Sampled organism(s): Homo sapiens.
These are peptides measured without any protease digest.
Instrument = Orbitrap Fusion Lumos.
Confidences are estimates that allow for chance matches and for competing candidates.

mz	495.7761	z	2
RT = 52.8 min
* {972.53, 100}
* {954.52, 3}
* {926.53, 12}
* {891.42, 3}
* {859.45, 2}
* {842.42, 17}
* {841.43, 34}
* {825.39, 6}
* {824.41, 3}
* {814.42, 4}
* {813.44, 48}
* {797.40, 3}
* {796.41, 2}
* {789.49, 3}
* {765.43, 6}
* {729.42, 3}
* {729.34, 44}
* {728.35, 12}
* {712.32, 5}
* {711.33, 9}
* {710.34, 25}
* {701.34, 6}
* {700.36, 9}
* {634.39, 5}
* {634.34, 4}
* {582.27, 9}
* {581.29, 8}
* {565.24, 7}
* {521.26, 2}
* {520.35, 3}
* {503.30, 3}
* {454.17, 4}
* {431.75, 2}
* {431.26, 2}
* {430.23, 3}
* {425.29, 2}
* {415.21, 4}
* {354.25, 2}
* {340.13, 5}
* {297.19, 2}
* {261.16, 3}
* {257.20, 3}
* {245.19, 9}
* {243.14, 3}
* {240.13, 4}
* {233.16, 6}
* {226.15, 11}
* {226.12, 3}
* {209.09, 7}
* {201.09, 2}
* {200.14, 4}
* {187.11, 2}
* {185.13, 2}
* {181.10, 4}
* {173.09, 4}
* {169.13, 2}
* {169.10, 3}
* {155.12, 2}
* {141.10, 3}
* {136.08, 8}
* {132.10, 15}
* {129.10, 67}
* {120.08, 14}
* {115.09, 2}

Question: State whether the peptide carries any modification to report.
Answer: No modification to report.

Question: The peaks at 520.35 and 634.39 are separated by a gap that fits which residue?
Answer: A difference of 114.04 is observed; it matches asparagine (N), residue mass 114.04.

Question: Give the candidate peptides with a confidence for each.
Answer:
  QPMNKFLL	99%

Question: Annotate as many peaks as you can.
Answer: 729.34 b6-NH3 | 841.43 b7-H2O | 842.42 b7-NH3 | 132.10 y1 | 120.08 imm F | 728.35 b6-H2O | 582.27 b5-NH3 | 245.19 y2 | 581.29 b5-H2O | 209.09 b2-NH3 | 765.43 y6 | 634.39 y5 | 340.13 b3-NH3 | 454.17 b4-NH3 | 520.35 y4 | 503.30 internal-NKFL | 226.12 b2 | 430.23 b7^2 | 521.26 internal-MNKF | 431.75 y7^2 | 859.45 b7

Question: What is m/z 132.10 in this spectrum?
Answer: The signal at m/z 132.10 corresponds to y1, namely the last residue (L), charge 1+.